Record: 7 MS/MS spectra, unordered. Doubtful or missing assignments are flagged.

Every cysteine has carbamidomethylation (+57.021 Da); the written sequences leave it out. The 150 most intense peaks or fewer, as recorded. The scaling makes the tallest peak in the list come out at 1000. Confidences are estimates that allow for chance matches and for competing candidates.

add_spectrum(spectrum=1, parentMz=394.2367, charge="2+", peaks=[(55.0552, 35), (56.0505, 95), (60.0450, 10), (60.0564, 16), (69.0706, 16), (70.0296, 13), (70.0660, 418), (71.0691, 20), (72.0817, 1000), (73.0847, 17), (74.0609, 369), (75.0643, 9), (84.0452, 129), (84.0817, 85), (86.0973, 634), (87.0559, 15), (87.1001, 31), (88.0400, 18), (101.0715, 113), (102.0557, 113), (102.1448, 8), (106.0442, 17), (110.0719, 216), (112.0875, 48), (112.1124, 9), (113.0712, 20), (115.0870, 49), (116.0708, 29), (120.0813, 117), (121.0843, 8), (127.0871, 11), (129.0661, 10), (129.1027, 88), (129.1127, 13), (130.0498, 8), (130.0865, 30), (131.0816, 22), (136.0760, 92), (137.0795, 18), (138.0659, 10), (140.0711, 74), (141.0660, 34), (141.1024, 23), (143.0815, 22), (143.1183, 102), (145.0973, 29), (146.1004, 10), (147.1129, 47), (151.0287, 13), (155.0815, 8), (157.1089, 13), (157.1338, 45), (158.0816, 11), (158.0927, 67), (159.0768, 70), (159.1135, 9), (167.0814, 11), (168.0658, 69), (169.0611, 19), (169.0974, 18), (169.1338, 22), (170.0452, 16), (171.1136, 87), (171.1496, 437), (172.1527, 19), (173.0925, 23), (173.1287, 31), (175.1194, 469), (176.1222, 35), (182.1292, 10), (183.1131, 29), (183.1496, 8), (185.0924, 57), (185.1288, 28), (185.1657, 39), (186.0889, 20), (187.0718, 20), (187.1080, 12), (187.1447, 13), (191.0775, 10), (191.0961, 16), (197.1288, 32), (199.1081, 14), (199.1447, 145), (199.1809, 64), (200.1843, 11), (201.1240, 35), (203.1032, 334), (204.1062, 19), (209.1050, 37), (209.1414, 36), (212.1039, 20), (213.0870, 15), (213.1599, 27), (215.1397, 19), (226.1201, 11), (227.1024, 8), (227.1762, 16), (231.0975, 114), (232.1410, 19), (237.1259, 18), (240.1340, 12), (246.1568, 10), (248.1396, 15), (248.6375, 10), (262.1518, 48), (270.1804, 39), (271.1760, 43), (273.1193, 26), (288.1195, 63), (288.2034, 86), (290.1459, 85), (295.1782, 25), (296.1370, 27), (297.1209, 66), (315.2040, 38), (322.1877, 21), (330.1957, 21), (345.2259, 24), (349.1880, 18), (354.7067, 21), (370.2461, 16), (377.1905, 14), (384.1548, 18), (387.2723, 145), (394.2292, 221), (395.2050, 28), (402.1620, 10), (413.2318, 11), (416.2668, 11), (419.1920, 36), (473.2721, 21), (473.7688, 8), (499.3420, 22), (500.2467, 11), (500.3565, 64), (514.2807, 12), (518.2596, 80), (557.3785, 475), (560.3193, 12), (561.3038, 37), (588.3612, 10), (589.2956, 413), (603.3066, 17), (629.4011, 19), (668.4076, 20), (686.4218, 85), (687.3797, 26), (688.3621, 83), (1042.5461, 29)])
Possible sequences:
1. TEGIVLR	fairly high, 95%
Modified residues: none
Calculated mass: 786.4600 Da
Intensity explained: 50%
Protein match: Ski2-like helicase (SRIMR7_04570, A0ABY3YTS5)
Species: Streptomyces rimosus
Explained peaks:
  72.0817 immonium V
  73.0847 immonium V isotope
  74.0609 a1
  75.0643 a1 isotope
  84.0452 immonium E-H2O
  86.0973 immonium L/I
  87.1001 immonium L/I isotope
  102.0557 immonium E
  112.0875 immonium R-NH3
  129.1127 immonium R
  143.1183 internal GI-CO
  157.1089 y1-H2O
  158.0927 y1-NH3
  159.0768 internal EG-CO
  169.0611 internal EG-H2O
  171.1136 internal GI
  175.1194 y1
  176.1222 y1 isotope
  185.1657 internal IV-CO
  187.0718 internal EG
  203.1032 a2
  204.1062 a2 isotope
  213.0870 b2-H2O
  213.1599 internal IV
  231.0975 b2
  270.1804 internal GIV
  271.1760 y2-NH3
  288.1195 b3
  288.2034 y2
  370.2461 y3-NH3
  387.2723 y3
  500.3565 y4
  557.3785 y5
  668.4076 y6-H2O
  686.4218 y6

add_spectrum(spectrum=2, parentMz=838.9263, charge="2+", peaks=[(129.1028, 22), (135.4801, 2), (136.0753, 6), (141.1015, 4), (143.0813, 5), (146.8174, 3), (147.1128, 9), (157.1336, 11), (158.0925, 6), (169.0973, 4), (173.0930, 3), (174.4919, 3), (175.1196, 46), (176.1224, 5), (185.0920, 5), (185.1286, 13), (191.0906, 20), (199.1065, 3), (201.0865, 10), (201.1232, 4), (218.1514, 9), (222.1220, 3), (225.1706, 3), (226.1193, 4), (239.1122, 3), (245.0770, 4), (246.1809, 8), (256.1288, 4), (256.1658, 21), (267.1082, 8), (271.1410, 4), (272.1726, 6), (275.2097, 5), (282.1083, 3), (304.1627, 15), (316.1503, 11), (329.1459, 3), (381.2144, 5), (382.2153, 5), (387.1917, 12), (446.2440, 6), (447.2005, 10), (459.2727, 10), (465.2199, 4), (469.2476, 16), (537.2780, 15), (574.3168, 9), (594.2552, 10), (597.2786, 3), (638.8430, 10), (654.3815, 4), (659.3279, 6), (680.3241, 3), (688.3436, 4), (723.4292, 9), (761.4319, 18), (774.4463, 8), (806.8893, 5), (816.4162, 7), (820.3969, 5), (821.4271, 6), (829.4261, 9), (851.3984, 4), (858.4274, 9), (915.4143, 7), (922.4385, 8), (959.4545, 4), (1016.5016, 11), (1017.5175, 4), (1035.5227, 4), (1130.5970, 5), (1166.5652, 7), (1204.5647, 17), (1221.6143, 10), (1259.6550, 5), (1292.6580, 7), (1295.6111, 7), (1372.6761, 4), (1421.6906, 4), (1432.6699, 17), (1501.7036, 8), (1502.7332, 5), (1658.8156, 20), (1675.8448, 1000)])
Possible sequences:
1. ALAEAGFEQNEEIKK	very low, 30%
Explained peaks:
  129.1028 y1-H2O
  147.1128 y1
  157.1336 a2
  185.1286 b2
  256.1658 b3
  275.2097 y2
  1017.5175 y8
  1204.5647 y10-NH3
  1221.6143 y10
  1292.6580 y11
  1421.6906 y12

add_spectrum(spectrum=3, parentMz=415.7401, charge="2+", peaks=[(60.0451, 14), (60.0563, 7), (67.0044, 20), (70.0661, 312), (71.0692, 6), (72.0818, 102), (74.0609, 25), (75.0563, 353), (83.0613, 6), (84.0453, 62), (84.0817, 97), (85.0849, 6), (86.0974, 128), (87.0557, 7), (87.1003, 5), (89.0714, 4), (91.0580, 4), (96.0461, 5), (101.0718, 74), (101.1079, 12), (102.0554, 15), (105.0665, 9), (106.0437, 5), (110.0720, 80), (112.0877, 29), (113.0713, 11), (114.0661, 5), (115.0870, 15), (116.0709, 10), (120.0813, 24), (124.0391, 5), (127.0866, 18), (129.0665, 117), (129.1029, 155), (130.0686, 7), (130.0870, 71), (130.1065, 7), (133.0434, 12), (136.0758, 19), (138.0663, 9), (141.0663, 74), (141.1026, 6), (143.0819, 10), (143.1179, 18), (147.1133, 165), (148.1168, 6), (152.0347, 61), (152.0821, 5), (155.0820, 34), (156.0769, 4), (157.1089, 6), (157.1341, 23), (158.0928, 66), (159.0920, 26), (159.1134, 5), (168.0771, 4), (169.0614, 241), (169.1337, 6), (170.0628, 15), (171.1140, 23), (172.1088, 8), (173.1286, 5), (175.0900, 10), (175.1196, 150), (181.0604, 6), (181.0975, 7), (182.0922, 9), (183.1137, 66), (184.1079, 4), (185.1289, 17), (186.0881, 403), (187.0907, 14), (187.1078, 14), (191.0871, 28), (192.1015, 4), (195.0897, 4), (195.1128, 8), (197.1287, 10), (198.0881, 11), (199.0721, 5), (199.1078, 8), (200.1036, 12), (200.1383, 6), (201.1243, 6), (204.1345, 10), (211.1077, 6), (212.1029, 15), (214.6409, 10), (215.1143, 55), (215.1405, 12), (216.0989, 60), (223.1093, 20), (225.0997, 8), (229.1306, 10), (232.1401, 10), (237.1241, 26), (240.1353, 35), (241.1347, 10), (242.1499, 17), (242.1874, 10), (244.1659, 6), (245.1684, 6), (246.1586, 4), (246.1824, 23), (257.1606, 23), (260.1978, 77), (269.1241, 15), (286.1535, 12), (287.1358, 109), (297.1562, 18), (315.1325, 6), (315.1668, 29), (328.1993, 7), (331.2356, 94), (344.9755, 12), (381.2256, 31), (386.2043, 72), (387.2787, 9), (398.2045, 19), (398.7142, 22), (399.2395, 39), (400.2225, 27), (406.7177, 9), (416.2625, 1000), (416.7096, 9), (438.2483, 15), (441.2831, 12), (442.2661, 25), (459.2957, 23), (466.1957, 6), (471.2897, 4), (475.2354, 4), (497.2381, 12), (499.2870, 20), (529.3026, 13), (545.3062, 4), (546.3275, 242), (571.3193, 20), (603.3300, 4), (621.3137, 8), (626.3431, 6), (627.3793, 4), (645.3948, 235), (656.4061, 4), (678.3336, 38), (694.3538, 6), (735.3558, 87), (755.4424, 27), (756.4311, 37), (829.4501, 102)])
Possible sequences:
1. GQVSQALK	high, 98%
Modified residues: none
Calculated mass: 829.4658 Da
Intensity explained: 43%
Protein match: Phenylalanine--tRNA ligase alpha subunit (pheS, A0ABY3ZAG5)
Species: Streptomyces rimosus
Explained peaks:
  60.0451 immonium S
  72.0818 immonium V
  84.0453 immonium Q-NH3
  84.0817 immonium K-NH3
  85.0849 immonium K-NH3 isotope
  86.0974 immonium L/I
  87.1003 immonium L/I isotope
  101.0718 immonium Q
  101.1079 immonium K
  129.1029 y1-H2O
  130.0870 y1-NH3
  130.1065 y1-H2O isotope
  147.1133 y1
  148.1168 y1 isotope
  158.0928 a2
  168.0771 b2-H2O
  169.0614 b2-NH3
  170.0628 b2-NH3 isotope
  186.0881 b2
  187.0907 b2 isotope
  242.1874 y2-H2O
  257.1606 a3
  260.1978 y2
  269.1241 internal SQA-H2O
  287.1358 internal SQA
  297.1562 internal QVS-H2O
  315.1668 internal QVS
  331.2356 y3
  386.2043 internal VSQA
  400.2225 internal SQAL
  441.2831 y4-H2O
  442.2661 y4-NH3
  459.2957 y4
  529.3026 y5-NH3
  546.3275 y5
  627.3793 y6-H2O
  645.3948 y6
  755.4424 y7-H2O
  756.4311 y7-NH3

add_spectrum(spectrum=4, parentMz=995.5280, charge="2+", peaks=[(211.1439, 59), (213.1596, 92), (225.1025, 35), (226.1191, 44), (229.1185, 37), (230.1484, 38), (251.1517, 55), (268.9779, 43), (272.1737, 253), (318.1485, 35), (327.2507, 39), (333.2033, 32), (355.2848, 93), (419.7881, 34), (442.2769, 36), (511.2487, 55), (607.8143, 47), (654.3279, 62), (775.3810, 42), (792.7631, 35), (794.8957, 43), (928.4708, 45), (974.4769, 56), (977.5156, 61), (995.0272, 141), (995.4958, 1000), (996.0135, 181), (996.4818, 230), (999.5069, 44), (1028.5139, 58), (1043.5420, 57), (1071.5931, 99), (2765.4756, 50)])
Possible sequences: no reliable match

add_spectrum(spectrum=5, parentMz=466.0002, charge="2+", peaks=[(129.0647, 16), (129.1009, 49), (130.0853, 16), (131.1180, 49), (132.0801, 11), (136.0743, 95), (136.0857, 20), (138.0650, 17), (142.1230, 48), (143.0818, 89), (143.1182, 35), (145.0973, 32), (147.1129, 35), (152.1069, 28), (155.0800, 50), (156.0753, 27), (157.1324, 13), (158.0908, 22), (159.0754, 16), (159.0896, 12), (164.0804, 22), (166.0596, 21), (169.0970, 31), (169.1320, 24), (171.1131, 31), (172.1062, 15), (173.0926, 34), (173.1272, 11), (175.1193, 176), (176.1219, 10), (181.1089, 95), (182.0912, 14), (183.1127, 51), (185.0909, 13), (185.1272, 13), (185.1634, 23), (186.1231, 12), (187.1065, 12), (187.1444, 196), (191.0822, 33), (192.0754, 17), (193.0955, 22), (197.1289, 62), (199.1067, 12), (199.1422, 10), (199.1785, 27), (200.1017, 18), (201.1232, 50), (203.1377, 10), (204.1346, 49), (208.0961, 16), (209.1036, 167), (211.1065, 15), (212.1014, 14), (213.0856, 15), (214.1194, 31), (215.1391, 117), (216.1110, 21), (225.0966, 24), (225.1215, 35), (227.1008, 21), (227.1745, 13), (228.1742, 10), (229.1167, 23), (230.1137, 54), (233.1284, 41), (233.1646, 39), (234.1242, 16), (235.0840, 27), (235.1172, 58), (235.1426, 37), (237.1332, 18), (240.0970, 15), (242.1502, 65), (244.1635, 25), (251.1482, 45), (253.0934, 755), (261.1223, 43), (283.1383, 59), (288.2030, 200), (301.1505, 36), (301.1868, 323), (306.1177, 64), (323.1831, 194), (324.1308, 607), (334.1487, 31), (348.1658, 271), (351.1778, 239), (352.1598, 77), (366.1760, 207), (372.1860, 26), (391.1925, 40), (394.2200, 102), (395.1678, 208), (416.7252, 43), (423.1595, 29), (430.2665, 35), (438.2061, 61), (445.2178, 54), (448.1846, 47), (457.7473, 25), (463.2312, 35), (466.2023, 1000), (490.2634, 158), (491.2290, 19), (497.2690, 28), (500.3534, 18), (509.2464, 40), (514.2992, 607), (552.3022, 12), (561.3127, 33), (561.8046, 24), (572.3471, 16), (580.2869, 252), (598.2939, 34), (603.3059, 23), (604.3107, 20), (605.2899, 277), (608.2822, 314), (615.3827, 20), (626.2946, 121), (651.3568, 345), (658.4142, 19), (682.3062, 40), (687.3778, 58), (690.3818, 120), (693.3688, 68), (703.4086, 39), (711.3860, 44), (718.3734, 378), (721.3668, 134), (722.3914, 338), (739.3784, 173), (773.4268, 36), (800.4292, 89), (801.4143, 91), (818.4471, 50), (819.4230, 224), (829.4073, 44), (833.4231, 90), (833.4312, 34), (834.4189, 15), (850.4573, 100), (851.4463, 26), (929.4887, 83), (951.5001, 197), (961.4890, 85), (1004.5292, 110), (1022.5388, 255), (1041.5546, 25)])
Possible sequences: not identified

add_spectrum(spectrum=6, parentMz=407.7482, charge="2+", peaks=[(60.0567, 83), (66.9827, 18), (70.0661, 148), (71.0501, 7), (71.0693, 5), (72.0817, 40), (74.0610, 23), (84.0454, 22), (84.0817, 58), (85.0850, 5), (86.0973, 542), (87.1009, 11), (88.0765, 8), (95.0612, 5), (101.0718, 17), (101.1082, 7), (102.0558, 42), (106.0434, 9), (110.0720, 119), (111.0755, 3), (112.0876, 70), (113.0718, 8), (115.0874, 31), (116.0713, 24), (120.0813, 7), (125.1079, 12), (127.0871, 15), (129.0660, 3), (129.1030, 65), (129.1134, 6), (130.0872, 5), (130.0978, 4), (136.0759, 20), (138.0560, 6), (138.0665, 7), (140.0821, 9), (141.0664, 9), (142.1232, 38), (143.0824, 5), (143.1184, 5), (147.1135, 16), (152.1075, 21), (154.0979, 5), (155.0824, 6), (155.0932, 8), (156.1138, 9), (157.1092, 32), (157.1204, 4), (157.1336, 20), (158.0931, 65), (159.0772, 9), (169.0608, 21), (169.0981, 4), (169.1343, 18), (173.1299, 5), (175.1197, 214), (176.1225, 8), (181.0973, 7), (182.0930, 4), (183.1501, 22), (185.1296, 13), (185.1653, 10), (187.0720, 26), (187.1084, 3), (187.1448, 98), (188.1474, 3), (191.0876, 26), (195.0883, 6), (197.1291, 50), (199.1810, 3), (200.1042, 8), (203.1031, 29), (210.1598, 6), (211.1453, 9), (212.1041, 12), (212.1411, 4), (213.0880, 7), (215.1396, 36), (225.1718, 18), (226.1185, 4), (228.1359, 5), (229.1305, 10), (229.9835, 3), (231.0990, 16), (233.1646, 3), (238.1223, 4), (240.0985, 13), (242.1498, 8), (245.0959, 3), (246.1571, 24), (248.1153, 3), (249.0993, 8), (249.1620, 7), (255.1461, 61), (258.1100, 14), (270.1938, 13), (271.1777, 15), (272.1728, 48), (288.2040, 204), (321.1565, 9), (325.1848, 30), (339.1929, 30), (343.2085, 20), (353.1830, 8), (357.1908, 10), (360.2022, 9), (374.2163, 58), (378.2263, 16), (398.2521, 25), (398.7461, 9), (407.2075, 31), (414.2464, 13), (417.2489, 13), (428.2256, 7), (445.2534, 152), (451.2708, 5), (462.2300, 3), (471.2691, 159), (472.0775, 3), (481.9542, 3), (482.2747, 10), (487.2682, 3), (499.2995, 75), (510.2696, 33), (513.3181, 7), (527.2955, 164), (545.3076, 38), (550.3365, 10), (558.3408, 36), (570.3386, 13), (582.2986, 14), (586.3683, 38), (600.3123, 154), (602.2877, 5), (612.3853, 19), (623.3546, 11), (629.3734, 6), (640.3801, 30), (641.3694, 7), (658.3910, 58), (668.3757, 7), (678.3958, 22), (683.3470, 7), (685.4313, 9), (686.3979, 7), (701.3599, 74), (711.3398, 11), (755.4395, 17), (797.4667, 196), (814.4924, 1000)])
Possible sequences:
1. RLGAELR	medium, 75%
Explained peaks:
  84.0454 immonium E-H2O
  86.0973 immonium L/I
  87.1009 immonium L/I isotope
  102.0558 immonium E
  112.0876 immonium R-NH3
  129.1134 a1
  157.1092 y1-H2O
  158.0931 y1-NH3
  175.1197 y1
  176.1225 y1 isotope
  240.0985 internal GAE-H2O
  242.1498 internal LGA
  255.1461 b5-H2O++
  258.1100 internal GAE
  270.1938 b2
  271.1777 y2-NH3
  288.2040 y2
  398.2521 b4
  398.7461 precursor-H2O++
  417.2489 y3
  499.2995 a5
  510.2696 b5-NH3
  527.2955 b5
  545.3076 y5
  612.3853 a6
  623.3546 b6-NH3
  640.3801 b6
  641.3694 y6-NH3
  658.3910 y6
  814.4924 precursor

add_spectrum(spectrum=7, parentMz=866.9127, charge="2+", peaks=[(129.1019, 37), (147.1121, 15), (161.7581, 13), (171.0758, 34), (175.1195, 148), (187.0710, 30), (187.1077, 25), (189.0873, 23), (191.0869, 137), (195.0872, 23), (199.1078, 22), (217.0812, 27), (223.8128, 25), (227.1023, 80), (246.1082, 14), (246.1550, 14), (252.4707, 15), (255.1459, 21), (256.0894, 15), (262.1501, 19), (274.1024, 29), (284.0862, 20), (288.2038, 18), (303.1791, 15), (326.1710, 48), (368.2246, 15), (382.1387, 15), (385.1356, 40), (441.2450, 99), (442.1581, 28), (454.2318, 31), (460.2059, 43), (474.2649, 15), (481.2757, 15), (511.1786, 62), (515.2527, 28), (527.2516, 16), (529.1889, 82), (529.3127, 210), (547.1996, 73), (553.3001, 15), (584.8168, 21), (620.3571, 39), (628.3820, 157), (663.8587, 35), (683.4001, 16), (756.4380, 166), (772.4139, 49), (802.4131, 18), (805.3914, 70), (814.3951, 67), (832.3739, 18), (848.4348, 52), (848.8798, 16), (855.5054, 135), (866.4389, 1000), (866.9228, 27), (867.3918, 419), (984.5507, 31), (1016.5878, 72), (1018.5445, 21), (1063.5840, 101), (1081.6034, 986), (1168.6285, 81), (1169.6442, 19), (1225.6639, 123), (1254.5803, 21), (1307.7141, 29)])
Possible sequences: not identified

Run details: The sample was taken from Streptomyces rimosus subsp. rimosus. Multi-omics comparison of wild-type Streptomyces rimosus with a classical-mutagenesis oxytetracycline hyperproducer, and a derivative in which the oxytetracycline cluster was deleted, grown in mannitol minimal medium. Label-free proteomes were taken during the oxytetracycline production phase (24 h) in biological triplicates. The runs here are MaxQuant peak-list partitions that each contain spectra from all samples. Glass-bead lysis in ammonium bicarbonate, trifluoroethanol, DTT/iodoacetamide, trypsin digestion, SepPak cleanup; nanoLC C18 67 min gradient on Q Exactive Plus, data-dependent top 10 HCD; MaxQuant label-free quantification. The protease used was trypsin. These are deconvoluted peaks, so an ion of higher charge, the precursor included, can appear at its 1+ m/z.